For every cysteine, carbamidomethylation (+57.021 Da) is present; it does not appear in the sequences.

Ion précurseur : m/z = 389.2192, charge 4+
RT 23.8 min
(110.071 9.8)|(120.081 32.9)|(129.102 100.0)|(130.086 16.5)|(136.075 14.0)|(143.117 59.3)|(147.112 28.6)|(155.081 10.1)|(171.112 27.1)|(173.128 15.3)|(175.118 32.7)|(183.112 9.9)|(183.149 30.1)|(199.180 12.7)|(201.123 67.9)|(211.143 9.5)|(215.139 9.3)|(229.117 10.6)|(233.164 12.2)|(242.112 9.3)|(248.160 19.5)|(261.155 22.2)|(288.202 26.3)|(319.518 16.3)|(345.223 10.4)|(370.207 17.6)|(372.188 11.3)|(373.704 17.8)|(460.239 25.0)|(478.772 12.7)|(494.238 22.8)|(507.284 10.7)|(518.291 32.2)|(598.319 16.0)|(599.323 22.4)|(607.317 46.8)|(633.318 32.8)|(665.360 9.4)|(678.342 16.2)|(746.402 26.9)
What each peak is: 147.112 y1, 261.155 y2, 518.291 y4, 633.318 y5, 746.402 y6, 373.704 y6^2, 478.772 y8^2, 319.518 y8^3, 507.284 y9^2, 599.323 y11^2, 229.117 b2, 598.319 b6, 129.102 y1-18, 130.086 y1-17, 372.188 y3-18, 678.342 b7-17, 201.123 a2, 242.112 internal PSG, 370.207 internal KPSG
Best match: DLKPSGPILDKENK (0.99)
Mods: none
Calculated mass: 1552.8461 Da
Precursor mass error: +1.0 ppm
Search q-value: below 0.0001
Neutral mass: 1552.848 Da

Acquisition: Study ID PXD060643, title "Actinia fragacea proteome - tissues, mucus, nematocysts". Sample organism: Actinia fragacea. Conditions of this sample: material: nematocysts; extract: SDT buffer protein extract, trypsin digest. The enzyme used for digestion was trypsin. MS/MS acquired on Q Exactive HF.